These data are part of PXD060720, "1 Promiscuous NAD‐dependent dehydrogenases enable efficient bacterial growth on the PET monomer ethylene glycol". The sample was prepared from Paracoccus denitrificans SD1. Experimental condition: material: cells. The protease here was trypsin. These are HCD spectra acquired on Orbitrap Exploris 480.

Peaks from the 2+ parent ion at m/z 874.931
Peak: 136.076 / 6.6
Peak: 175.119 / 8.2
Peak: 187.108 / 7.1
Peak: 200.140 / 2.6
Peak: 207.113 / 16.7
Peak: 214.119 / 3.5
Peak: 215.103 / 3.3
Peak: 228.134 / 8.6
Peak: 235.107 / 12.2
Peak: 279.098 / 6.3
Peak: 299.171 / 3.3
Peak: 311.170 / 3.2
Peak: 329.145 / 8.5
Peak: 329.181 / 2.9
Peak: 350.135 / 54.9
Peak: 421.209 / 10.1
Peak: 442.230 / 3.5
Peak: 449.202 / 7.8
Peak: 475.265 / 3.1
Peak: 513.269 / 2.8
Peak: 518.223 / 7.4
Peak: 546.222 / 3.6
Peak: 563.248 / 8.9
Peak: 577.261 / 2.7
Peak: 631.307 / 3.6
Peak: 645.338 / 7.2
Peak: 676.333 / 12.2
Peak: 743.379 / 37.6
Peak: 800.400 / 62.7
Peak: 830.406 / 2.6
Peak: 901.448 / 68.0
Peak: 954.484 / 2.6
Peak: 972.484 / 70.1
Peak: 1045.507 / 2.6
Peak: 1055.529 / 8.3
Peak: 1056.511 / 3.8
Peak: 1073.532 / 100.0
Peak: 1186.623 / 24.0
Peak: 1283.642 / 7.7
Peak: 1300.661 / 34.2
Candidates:
1. AYDVNLTATGPGNTQAR [0.99]
Modifications: none
Matched intensity: 95%
Bond coverage: 11 of 16
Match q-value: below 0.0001
From protein: Translocation and assembly module TamB C-terminal domain-containing protein (Pden_2678, A1B5H1)
Neutral mass: 1747.847 Da
Order taken from the database: A1-Y2, P11-N13, T14-A16
Fragment annotation:
* 136.08 = imm Y
* 175.12 = y1
* 187.11 = int. DV-CO
* 200.14 = int. NL-CO
* 207.11 = a2
* 214.12 = int. VN
* 215.10 = int. DV
* 228.13 = int. NL
* 235.11 = b2
* 279.10 = int. YD
* 311.17 = int. NLT-H2O
* 329.15 = int. DVN
* 329.18 = int. NLT
* 350.14 = b3
* 421.21 = a4
* 442.23 = int. DVNL
* 449.20 = b4
* 475.27 = y4
* 546.22 = b5-NH3
* 563.25 = b5
* 676.33 = b6
* 743.38 = y7
* 800.40 = y8
* 830.41 = b8-H2O
* 901.45 = y9
* 972.48 = y10
* 1055.53 = y11-H2O
* 1056.51 = y11-NH3
* 1073.53 = y11
* 1186.62 = y12
* 1283.64 = y13-NH3
* 1300.66 = y13